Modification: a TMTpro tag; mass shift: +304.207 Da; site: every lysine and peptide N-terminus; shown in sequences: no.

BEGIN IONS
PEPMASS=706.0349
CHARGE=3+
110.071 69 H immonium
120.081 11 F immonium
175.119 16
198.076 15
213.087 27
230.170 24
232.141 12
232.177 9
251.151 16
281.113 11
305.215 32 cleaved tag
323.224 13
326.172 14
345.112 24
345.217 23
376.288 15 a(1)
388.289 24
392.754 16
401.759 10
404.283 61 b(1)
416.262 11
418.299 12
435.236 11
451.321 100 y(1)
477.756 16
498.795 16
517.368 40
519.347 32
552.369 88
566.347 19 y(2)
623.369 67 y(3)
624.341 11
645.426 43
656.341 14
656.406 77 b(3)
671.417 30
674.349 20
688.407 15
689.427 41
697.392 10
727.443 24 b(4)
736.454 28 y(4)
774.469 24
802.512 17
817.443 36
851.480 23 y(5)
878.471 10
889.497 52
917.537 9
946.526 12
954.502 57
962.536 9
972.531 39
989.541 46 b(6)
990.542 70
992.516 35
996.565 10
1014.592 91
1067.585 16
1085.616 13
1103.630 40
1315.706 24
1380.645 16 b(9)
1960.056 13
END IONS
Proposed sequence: VVH[Oxidation]AFDM[Oxidation]EDLGDK
Posterior probability: 30%
Runners-up: none

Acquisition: Material from Mus musculus was analysed. Sample details: strain: C57BL/6J; genotype: wild type; mixed in run: ages 6, 15, 24 and 30 months. The digestion used trypsin. Measured on Orbitrap Fusion Lumos.